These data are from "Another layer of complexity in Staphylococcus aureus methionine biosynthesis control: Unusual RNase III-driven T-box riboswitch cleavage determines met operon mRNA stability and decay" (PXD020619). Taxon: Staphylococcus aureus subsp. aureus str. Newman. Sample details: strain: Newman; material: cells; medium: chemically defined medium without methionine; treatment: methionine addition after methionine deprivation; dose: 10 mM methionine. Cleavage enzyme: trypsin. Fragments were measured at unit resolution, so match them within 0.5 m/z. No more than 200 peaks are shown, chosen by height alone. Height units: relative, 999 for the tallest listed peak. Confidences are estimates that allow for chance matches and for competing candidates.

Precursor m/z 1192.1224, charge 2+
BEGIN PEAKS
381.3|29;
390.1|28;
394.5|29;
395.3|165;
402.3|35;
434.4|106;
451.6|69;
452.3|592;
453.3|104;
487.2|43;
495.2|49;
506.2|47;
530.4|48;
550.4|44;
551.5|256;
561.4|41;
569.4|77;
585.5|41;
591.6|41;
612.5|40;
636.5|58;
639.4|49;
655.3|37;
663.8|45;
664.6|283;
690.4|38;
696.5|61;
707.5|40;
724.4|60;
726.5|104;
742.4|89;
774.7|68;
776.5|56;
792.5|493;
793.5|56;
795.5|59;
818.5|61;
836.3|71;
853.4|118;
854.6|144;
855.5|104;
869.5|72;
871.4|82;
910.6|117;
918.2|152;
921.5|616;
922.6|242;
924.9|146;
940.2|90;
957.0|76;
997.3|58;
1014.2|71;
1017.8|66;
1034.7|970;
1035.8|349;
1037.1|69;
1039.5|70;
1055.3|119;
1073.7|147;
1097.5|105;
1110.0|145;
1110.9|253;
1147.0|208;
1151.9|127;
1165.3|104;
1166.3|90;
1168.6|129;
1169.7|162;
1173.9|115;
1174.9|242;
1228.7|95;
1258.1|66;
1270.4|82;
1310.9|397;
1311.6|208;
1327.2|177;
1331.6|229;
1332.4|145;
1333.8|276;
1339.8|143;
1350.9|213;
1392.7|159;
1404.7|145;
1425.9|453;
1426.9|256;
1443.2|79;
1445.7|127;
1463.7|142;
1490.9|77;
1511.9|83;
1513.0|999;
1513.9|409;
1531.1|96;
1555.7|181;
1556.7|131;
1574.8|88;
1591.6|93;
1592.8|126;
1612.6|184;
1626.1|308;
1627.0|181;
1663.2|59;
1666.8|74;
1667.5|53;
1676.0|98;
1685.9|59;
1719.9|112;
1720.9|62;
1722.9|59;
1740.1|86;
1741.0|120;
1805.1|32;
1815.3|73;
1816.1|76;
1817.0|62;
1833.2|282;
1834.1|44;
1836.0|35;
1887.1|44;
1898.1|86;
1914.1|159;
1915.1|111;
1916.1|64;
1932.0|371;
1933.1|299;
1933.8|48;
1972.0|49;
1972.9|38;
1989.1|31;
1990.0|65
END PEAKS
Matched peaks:
* 395.3 = y3
* 434.4 = y4-18
* 452.3 = y4
* 453.3 = y4 iso1
* 530.4 = b5
* 551.5 = y5
* 664.6 = y6
* 792.5 = y7
* 793.5 = y7 iso1
* 853.4 = b8-18
* 854.6 = b8-17
* 871.4 = b8
* 921.5 = y8
* 922.6 = y8 iso1
* 1017.8 = y9-17
* 1034.7 = y9
* 1035.8 = y9 iso1
* 1073.7 = b10
* 1168.6 = b11-18
* 1169.7 = b11-17
* 1310.9 = y11
* 1331.6 = b12-18
* 1332.4 = b12-18 iso1
* 1425.9 = y12
* 1426.9 = y12 iso1
* 1445.7 = b13-17
* 1513.0 = y13
* 1513.9 = y13 iso1
* 1574.8 = b14-17
* 1626.1 = y14
* 1627.0 = y14 iso1
* 1719.9 = b15
* 1720.9 = b15 iso1
* 1722.9 = y15-17
* 1740.1 = y15
* 1805.1 = a16
* 1836.0 = y16-18
* 1914.1 = b17-18
* 1915.1 = b17-18 iso1
* 1932.0 = b17
* 1933.1 = b17 iso1
* 1972.0 = b18-17
* 1972.9 = b18-17 iso1
* 1989.1 = b18
Rank 1: SIAEENNLSDLYLEQLVGPLR[Label:13C(6)15N(4)]
Conf.: near certain
Elemental formula: C98[13C]6H169N23[15N]4O36; Monoisotopic mass: 2382.2306 Da; Precursor error: -0.2 ppm; Intensity explained: 56%; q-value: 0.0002; Source protein: Uncharacterized protein (NWMN_1528, A0A0H3K8V5); Residues: 30-50; Species: Staphylococcus aureus